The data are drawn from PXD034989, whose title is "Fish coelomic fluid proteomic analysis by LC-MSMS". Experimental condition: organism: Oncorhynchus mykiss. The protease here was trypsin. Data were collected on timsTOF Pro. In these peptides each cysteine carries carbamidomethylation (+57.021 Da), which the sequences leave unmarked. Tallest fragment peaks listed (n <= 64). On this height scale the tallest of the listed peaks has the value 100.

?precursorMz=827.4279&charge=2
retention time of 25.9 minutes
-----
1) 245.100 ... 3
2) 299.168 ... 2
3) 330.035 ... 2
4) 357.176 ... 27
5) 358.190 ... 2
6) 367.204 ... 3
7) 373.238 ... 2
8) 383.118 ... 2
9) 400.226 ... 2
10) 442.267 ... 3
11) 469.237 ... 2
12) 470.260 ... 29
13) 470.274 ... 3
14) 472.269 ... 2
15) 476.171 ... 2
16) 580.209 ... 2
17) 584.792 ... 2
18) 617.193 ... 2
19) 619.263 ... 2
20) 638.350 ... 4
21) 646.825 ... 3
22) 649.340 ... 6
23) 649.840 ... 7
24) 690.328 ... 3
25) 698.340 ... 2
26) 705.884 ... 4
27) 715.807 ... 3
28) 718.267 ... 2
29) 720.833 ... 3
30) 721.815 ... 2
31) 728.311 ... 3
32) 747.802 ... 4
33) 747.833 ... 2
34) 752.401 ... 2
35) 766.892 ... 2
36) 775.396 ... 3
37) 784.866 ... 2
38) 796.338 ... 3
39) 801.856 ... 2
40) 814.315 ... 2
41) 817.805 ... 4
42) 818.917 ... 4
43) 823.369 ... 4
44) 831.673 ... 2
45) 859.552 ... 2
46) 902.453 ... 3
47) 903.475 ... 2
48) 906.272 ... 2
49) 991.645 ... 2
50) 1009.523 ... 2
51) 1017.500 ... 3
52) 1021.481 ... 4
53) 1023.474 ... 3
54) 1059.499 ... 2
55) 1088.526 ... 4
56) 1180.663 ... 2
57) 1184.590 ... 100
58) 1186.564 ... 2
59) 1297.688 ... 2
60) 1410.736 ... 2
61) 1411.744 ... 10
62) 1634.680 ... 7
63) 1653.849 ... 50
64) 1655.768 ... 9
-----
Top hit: NELLPANQENLEAAK (very likely)
Modified residues: none
Monoisotopic mass: 1652.8370 Da
Error: +2.6 ppm
Explained intensity: 64%
Cleavages seen: 5 of 14
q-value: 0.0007
Precursor neutral mass: 1652.841 Da
Residues the ladder does not order: N1-E2, P5-A6, Q8-K15
Ions assigned:
902.453,y8
1184.590,y11
1297.688,y12
649.340,y12^2+
1410.736,y13
705.884,y13^2+
357.176,b3
470.260,b4
638.350,b6
752.401,b7
442.267,a4
818.917,precursor-NH3^2+
1653.849,precursor
649.840,y12^2+ isotope